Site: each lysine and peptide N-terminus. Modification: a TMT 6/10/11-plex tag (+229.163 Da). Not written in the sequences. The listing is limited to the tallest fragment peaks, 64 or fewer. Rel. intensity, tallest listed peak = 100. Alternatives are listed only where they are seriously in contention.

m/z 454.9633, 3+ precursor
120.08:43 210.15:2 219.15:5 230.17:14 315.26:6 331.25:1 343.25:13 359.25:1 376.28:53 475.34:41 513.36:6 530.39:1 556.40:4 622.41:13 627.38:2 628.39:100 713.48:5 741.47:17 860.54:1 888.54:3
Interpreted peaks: y1 376.28 | y2 475.34 | y3 622.41 | b1 343.25 | b3 513.36 | b4 628.39 | b5 741.47 | b6 888.54 | y1-17 359.25 | a1 315.26 | a5 713.48 | a6 860.54 | imm. F 120.08 | cleaved tag 230.17
Ranked matches:
1. IIGDIFVK, 99%
Theoretical neutral mass: 1361.8688 Da
Precursor error: -0.5 ppm
Share of listed intensity explained: 95%
Backbone bonds with an ion: 6 of 7
Taxon: Drosophila melanogaster
Precursor neutral mass: 1361.868 Da

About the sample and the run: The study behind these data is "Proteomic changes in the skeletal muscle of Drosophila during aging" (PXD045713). Sample: Drosophila melanogaster. Conditions of this sample: run type: fraction series; strain: w1118; material: thorax (skeletal muscle), male; mixed conditions: age 1 week and 8 weeks; fraction: 12. The peptides result from digestion with trypsin. Recorded with HCD fragmentation (instrument: Orbitrap Fusion).